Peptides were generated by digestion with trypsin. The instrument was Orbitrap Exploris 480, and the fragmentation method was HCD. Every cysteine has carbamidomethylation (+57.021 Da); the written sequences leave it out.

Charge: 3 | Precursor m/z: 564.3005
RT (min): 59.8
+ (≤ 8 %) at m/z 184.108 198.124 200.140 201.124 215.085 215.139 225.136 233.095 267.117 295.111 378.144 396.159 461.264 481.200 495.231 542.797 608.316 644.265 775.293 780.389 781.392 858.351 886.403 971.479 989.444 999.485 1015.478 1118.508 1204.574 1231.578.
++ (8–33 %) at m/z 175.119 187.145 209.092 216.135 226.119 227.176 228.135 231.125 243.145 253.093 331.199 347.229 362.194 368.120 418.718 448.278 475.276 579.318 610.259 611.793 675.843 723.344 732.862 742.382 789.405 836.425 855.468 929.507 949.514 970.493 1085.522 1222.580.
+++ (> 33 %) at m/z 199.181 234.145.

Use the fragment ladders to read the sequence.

The precursor, m/z 564.3005 with charge state 3+, has neutral mass 1689.880 Da.

y-ion series, C-terminus onward, starting at 19.018 (water plus a proton):
y2 234.145: +215.127 = possibly K + S
y3 347.229: +113.084 = L/I
y4 448.278: +101.049 = T
y5 579.318: +131.040 = M
y6 742.382: +163.064 = Y
y7 855.468: +113.086 = L/I
y8 970.493: +115.025 = D
y9 1085.522: +115.029 = D
y10 1222.580: +137.058 = H
MH+ minus the last y ion: 468.31 = a stretch of undetermined residues

Reading from the N-terminal end, the b series starts at a proton (1.007):
b2 227.176: +226.169 = a mass that would fit L/I + L/I
b? 836.425: +609.249 = a stretch of undetermined residues
b? 949.514: +113.089 = L/I

From b 227.176, y 1222.580 and the neutral mass: 242.14 = possibly E + L/I, or K + N

Result: {226.169}{242.14}HDDLYMTL{215.127}, incomplete where a mass is shown. Mass does not tell L from I, so L stands for either.

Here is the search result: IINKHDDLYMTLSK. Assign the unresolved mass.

The gap of 226.169 is II, calculated 226.168.
The gap of 242.14 is NK, calculated 242.138.
The gap of 215.127 is SK, calculated 215.127.
Whole peptide: calculated 1689.876 Da, measured 1689.880.

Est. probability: 0.99
Labelled peaks:
199.181	a2
234.145	y2
448.278	y4
1222.580	y10
579.318	y5
742.382	y6
347.229	y3
1085.522	y9
611.793	y10²⁺
216.135	y2-H2O
243.145	int NK
418.718	b7²⁺
227.176	b2
732.862	y12²⁺
789.405	y13²⁺
836.425	b7
970.493	y8
368.120	int HDD
855.468	y7
187.145	int TL-CO
675.843	y11²⁺
228.135	int IN
949.514	b8
253.093	int HD
201.124	int LS
267.117	int YM-CO
396.159	int YMT
495.231	int NKHD
233.095	int MT
1204.574	y10-H2O
215.085	int MT-H2O
215.139	int TL
295.111	int YM
200.140	int IN-CO